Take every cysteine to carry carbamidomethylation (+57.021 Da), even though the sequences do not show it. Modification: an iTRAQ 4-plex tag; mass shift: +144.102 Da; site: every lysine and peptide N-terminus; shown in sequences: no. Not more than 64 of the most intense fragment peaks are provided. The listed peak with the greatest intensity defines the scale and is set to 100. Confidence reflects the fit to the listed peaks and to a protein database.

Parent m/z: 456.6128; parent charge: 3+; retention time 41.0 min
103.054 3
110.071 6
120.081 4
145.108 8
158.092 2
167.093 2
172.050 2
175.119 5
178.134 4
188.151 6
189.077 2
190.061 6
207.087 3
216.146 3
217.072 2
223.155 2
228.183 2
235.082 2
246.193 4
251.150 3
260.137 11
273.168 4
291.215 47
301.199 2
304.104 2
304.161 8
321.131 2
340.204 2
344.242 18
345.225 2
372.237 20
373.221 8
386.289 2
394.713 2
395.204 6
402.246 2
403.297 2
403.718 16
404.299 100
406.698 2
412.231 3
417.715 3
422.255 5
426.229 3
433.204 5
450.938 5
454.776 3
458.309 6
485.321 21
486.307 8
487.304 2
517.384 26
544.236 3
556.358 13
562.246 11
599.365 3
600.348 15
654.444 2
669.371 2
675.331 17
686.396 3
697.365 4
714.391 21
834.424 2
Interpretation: DLLNNHILK
P(correct): 0.99
PTMs: only the fixed ones; Formula: C56[13C]6H106N16[15N]2O16; Explained intensity: 56%; Backbone bonds with an ion: 8 of 8; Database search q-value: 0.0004; From protein: Transforming growth factor-beta-induced protein ig-h3 (TGFBI, Q15582); Location: 305-313; Residues whose order the peaks leave open: none
Assigned peaks:
103.054 3 unassigned
110.071 6 Imm-H
120.081 4 unassigned
145.108 8 cleaved tag
158.092 2 unassigned
167.093 2 unassigned
172.050 2 unassigned
175.119 5 unassigned
178.134 4 unassigned
188.151 6 unassigned
189.077 2 unassigned
190.061 6 unassigned
207.087 3 unassigned
216.146 3 unassigned
217.072 2 unassigned
223.155 2 internal-HI-CO
228.183 2 unassigned
235.082 2 unassigned
246.193 4 unassigned
251.150 3 internal-HI
260.137 11 b1
273.168 4 unassigned
291.215 47 y1
301.199 2 unassigned
304.104 2 unassigned
304.161 8 unassigned
321.131 2 unassigned
340.204 2 unassigned
344.242 18 unassigned
345.225 2 a2
372.237 20 unassigned
373.221 8 b2
386.289 2 y2-H2O
394.713 2 unassigned
395.204 6 unassigned
402.246 2 unassigned
403.297 2 unassigned
403.718 16 unassigned
404.299 100 y2
406.698 2 unassigned
412.231 3 unassigned
417.715 3 b6-NH3^2
422.255 5 unassigned
426.229 3 b6^2
433.204 5 unassigned
450.938 5 precursor-NH3^3
454.776 3 unassigned
458.309 6 a3
485.321 21 unassigned
486.307 8 b3
487.304 2 unassigned
517.384 26 y3
544.236 3 unassigned
556.358 13 unassigned
562.246 11 unassigned
599.365 3 unassigned
600.348 15 b4
654.444 2 y4
669.371 2 unassigned
675.331 17 unassigned
686.396 3 a5
697.365 4 b5-NH3
714.391 21 b5
834.424 2 b6-NH3

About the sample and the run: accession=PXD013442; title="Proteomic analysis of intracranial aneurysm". Biological source: Homo sapiens. The sample: material: brain vessel tissue; groups in itraq mix: control and three intracranial aneurysm subgroups (pooled). The protein sample was treated with trypsin for digestion. Instrument and fragmentation method: LTQ Orbitrap, HCD.